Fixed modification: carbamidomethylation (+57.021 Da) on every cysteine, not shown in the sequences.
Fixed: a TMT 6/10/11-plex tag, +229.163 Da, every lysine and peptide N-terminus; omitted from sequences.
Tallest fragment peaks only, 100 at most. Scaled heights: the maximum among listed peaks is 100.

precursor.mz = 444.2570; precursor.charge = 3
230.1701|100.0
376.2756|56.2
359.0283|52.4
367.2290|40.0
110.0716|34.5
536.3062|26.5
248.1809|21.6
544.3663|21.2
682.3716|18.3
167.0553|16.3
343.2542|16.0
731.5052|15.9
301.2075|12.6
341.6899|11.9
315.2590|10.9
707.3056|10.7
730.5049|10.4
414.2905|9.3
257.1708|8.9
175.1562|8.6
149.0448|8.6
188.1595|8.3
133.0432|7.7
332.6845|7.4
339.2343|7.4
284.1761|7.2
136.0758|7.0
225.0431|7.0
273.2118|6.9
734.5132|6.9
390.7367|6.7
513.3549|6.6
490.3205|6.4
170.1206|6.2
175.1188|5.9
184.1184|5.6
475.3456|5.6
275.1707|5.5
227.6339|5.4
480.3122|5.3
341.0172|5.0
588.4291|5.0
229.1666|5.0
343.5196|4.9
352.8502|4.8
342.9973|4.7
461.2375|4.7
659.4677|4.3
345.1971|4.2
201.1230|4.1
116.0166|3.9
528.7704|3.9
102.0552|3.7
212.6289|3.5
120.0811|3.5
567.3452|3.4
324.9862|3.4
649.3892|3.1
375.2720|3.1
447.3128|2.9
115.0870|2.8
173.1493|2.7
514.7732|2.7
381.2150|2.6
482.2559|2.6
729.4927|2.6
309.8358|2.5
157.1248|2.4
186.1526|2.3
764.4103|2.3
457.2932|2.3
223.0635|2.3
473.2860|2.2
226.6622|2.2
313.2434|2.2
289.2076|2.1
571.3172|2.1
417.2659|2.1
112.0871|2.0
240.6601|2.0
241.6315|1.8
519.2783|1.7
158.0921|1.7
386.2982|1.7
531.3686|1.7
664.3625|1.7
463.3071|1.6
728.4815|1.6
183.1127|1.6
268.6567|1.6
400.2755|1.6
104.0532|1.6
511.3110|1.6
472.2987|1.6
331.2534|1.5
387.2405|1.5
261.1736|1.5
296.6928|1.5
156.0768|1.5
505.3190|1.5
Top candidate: HLSDLCK (confidence 95%)
Modified residues: only the fixed ones
Calculated monoisotopic mass: 1329.7481 Da
Matched intensity: 44%
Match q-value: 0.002
From protein: Joining chain of multimeric IgA and IgM (JCHAIN, A0A8C0Q3V1)
Taxon: Canis lupus
Observed mass: 1329.749 Da
Peptide ends: one end was not made by the enzyme
Order not fixed by the main ion series: none
Matched peaks: 376.2756 y1, 536.3062 y2, 268.6567 y2^2+, 649.3892 y3, 764.4103 y4, 367.2290 b1, 184.1184 b1^2+, 480.3122 b2, 240.6601 b2^2+, 567.3452 b3, 284.1761 b3^2+, 682.3716 b4, 341.6899 b4^2+, 519.2783 y2-NH3, 275.1707 b3-H2O^2+, 664.3625 b4-H2O, 332.6845 b4-H2O^2+, 339.2343 a1, 110.0716 Imm-H, 133.0432 Imm-C(cam), 230.1701 tag ion

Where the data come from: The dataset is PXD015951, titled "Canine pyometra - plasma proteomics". Source species: Canis lupus familiaris. Lithium-heparin plasma; BCA, reduction (DTT), alkylation (IAA), acetone precipitation, trypsin digestion; TMT sixplex labelling with pooled internal standard at 126; nanoLC C18 50 cm, 120 min gradient; Q Exactive Plus DDA Top8 positive mode, HCD. Conditions of this sample: material: blood plasma. Peptides were generated by digestion with trypsin. The instrument in this experiment was Q Exactive Plus.